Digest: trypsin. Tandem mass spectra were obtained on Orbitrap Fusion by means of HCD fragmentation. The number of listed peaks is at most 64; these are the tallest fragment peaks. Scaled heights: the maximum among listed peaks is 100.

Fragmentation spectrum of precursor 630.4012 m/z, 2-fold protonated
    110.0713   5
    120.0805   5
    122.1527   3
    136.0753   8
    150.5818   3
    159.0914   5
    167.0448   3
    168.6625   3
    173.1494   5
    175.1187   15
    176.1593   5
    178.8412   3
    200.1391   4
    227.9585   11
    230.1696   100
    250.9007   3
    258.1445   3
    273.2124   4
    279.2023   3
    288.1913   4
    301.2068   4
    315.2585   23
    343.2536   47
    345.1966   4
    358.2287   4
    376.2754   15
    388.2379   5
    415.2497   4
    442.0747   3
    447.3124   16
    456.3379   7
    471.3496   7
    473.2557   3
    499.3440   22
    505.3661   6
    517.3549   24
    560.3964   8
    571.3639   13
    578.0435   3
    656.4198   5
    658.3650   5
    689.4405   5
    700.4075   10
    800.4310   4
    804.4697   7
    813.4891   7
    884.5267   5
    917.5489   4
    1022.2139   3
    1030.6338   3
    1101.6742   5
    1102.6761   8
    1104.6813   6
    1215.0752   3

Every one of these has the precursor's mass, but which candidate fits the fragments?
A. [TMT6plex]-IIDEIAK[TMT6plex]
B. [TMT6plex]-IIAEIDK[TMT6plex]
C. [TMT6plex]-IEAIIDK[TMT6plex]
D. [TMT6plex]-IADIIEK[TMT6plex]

A, [TMT6plex]-IIDEIAK[TMT6plex]. Matching b and y ions: 12 for A, 7 for B, 5 for C and 4 for D.

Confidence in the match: 0.99
Labelled peaks: 230.17 -> intact tag | 315.26 -> a1 | 343.25 -> b1 | 376.28 -> y1 | 447.31 -> y2 | 456.34 -> b2 | 560.40 -> y3 | 571.36 -> b3 | 689.44 -> y4 | 700.41 -> b4 | 804.47 -> y5 | 813.49 -> b5 | 884.53 -> b6 | 917.55 -> y6